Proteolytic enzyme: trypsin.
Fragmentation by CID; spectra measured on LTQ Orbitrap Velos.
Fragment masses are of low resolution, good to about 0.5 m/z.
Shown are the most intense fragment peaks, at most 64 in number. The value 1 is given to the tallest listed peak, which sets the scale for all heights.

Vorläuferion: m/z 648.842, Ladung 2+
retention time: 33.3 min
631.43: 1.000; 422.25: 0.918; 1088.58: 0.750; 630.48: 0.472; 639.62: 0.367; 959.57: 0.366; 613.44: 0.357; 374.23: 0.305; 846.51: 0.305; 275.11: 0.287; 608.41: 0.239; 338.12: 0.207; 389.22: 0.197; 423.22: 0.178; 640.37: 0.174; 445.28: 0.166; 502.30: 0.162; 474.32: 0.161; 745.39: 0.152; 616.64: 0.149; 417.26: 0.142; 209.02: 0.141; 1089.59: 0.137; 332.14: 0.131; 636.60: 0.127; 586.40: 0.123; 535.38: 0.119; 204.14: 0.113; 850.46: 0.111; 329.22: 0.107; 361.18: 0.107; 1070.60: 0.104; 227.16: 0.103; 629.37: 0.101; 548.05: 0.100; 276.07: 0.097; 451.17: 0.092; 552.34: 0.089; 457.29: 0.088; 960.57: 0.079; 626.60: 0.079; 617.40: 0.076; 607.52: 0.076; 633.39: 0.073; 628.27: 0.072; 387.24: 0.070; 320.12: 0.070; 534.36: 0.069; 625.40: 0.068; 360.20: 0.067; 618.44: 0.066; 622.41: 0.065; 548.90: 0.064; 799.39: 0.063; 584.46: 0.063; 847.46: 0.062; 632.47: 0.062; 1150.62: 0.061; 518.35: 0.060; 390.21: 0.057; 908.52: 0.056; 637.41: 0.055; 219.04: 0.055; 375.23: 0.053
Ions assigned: y_3 +LEK = 389.22 | y_4 +E = 518.35 | y_6 +VQ = 745.39 | y_7 +T = 846.51 | y_8 +L = 959.57 | y_9 +E = 1088.58 | y_10^2+ +H = 613.44 | b_2 +AH = 209.02 | b_3 +E = 338.12 | b_4 +L = 451.17 | b_5 +T = 552.34 | b_8 +VQE = 908.52 | b_10 +LE = 1150.62 | y_5-18 = 628.27 | y_5-17 = 629.37 | y_9-18 = 1070.60 | b_3-18 = 320.12 | b_5-18 = 534.36 | b_6-18 = 633.39 | parent-18^2+ = 639.62 | y_3 isotope = 390.21 | y_7 isotope = 847.46 | y_8 isotope = 960.57 | y_9 isotope = 1089.59
Possible sequences:
1) AHELTVQELEK, probability 0.99
Molecular formula: C56H93N15O20
Matched intensity: 38%
Bond coverage: 8 of 10
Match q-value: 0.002
Order not shown by the fragments: V6-Q7, L9-E10